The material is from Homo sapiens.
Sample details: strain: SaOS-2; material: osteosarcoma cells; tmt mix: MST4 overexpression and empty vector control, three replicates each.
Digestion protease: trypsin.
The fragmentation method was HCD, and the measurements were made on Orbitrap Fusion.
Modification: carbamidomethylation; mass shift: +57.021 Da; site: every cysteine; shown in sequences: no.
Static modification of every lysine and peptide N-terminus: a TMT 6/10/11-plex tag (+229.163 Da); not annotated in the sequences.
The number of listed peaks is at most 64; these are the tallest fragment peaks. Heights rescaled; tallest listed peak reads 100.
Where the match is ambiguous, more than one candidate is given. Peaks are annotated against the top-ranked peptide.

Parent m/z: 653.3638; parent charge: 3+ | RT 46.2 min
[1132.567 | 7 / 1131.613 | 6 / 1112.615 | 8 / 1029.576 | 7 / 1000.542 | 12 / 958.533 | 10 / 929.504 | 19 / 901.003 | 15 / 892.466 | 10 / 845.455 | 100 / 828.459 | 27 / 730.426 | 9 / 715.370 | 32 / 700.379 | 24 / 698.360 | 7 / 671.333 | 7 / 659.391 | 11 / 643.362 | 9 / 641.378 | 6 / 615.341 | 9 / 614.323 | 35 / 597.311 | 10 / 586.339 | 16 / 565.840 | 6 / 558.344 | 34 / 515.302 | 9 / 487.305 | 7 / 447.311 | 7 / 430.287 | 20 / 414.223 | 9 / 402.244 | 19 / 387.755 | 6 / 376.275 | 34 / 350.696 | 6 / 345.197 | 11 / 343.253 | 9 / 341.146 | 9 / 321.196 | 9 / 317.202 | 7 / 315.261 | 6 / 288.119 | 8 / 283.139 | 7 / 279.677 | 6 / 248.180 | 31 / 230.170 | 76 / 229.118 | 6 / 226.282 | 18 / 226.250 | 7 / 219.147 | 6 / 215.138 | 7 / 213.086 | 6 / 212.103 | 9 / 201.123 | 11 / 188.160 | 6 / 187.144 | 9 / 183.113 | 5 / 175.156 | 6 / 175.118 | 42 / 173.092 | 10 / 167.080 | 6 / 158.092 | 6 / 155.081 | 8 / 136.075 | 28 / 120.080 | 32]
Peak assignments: 155.081 = int(TA-H2O), 158.092 = y1-NH3, 173.092 = int(TA), 175.118 = y1, 187.144 = int(TI-CO), 201.123 = int(DI-CO), 213.086 = int(PD), 215.138 = int(TI), 229.118 = int(DI), 230.170 = intact tag, 288.119 = int(TAD), 317.202 = b1, 341.146 = int(PDQ), 402.244 = y3, 430.287 = b2, 558.344 = b3, 614.323 = y5, 641.378 = b4-H2O, 659.391 = b4, 715.370 = y6, 730.426 = b5, 828.459 = y7, 845.455 = b6, 929.504 = y8, 958.533 = b7, 1000.542 = y9, 1029.576 = b8, 1112.615 = b9-H2O
Sequence: SLQTADIATITPDQVR [99%]
Modifications: only the fixed ones
Calculated monoisotopic mass: 1957.0683 Da
Precursor mass error: +0.6 ppm
Explained intensity: 58%
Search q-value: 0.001
Species: Homo sapiens
Stretches of unproven order: P12-D13, Q14-V15